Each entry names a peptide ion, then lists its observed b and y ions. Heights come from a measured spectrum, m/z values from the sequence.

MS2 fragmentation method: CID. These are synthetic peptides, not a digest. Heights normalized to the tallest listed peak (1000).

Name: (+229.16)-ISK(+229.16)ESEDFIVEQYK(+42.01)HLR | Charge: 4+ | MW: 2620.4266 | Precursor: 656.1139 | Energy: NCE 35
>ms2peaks
213.135  10 = y(3)^2
253.482  10 = y(5)^3
288.203  60 = y(2)
296.168  20 = y(6)^3
298.187  10 = y(4)^2
339.182  10 = y(7)^3
343.254  110 = b(1)
379.719  30 = y(5)^2
394.276  10 = b(3)^2
425.262  120 = y(3)
430.286  40 = b(2)
443.748  40 = y(6)^2
458.797  110 = b(4)^2
497.265  20 = y(11)^3
502.313  90 = b(5)^2
508.270  60 = y(7)^2
540.279  60 = y(12)^3
557.804  180 = y(8)^2
566.834  100 = b(6)^2
569.290  50 = y(13)^3
595.367  160 = y(4)
612.304  130 = y(14)^3
614.346  70 = y(9)^2
624.348  850 = b(7)^2
687.880  70 = y(10)^2
697.882  990 = b(8)^2
731.390  10 = y(15)^3
733.065  20 = b(14)^3
745.394  70 = y(11)^2
754.424  1000 = b(9)^2
758.431  250 = y(5)
760.401  40 = y(16)^3
778.751  140 = b(15)^3
803.958  310 = b(10)^2
816.446  160 = b(16)^3
853.431  20 = y(13)^2
868.480  450 = b(11)^2
886.489  190 = y(6)
932.509  80 = b(12)^2
1014.041  70 = b(13)^2
1015.532  180 = y(7)
1099.093  40 = b(14)^2
1114.600  80 = y(8)

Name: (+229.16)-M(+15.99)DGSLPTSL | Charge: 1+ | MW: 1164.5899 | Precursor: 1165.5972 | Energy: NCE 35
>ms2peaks
377.206  30 = b(1)
417.234  20 = y(4)
492.233  190 = b(2)
549.254  30 = b(3)
636.286  210 = b(4)
749.370  1000 = b(5)
789.399  20 = y(8)
846.423  30 = b(6)
947.471  150 = b(7)
1034.503  130 = b(8)

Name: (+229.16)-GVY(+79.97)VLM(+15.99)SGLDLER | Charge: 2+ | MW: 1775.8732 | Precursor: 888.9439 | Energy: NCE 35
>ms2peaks
287.192  110 = b(1)
304.162  50 = y(2)
386.260  160 = b(2)
417.246  1000 = y(3)
525.268  20 = y(9)^2
532.273  220 = y(4)
629.290  110 = b(3)
645.357  70 = y(5)
702.378  340 = y(6)
728.358  250 = b(4)
789.410  450 = y(7)
841.442  660 = b(5)
936.445  160 = y(8)
988.478  300 = b(6)
1049.530  150 = y(9)
1075.510  40 = b(7)
1132.531  40 = b(8)
1148.598  60 = y(10)
1245.615  220 = b(9)
1360.642  710 = b(10)
1391.628  120 = y(11)
1473.726  100 = b(11)
1490.696  70 = y(12)
1602.769  270 = b(12)

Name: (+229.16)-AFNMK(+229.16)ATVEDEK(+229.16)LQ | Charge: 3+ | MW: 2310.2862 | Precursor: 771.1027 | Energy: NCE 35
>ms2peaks
301.207  133 = b(1)
309.213  22 = y(3)^2
448.276  89 = b(2)
525.812  311 = b(5)^2
545.303  22 = y(7)^2
561.331  289 = b(6)^2
562.319  133 = b(3)
611.855  467 = b(7)^2
617.418  200 = y(3)
661.389  533 = b(8)^2
693.359  89 = b(4)
725.910  533 = b(9)^2
746.461  689 = y(4)
783.424  1000 = b(10)^2
809.974  111 = y(10)^2
847.945  422 = b(11)^2
861.488  244 = y(5)
875.495  178 = y(11)^2
932.516  156 = y(12)^2
990.531  333 = y(6)
1006.050  400 = y(13)^2
1026.574  244 = b(12)^2
1050.617  22 = b(5)
1083.116  133 = b(13)^2
1089.599  156 = y(7)
1190.647  133 = y(8)
1261.684  133 = y(9)
1565.840  22 = b(10)

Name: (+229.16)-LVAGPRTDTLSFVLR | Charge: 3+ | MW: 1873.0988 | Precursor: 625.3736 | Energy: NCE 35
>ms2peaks
175.119  20 = y(1)
288.203  40 = y(2)
343.254  150 = b(1)
387.271  30 = y(3)
412.271  140 = b(6)^2
442.323  190 = b(2)
462.795  40 = b(7)^2
475.769  20 = y(8)^2
513.360  200 = b(3)
520.309  990 = b(8)^2
534.340  90 = y(4)
570.381  320 = b(4)
604.343  110 = y(10)^2
621.372  20 = y(5)
652.870  60 = y(11)^2
667.434  20 = b(5)
670.890  330 = b(11)^2
681.380  70 = y(12)^2
716.899  170 = y(13)^2
734.456  160 = y(6)
744.425  830 = b(12)^2
766.433  410 = y(14)^2
793.959  1000 = b(13)^2
823.535  220 = b(6)
835.504  780 = y(7)
850.501  470 = b(14)^2
950.531  80 = y(8)
1051.578  120 = y(9)
1340.774  10 = b(11)
1487.842  10 = b(12)

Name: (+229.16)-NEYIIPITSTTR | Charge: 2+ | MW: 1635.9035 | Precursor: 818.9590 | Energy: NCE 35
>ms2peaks
344.213  160 = b(1)
377.214  10 = y(3)
444.761  10 = y(8)^2
464.246  40 = y(4)
473.256  470 = b(2)
565.294  80 = y(5)
636.319  650 = b(3)
678.378  40 = y(6)
749.403  920 = b(4)
775.431  990 = y(7)
862.487  1000 = b(5)
888.515  450 = y(8)
959.540  30 = b(6)
1001.599  380 = y(9)
1072.624  120 = b(7)
1164.662  520 = y(10)
1173.672  40 = b(8)
1260.704  20 = b(9)
1293.705  150 = y(11)
1462.799  40 = b(11)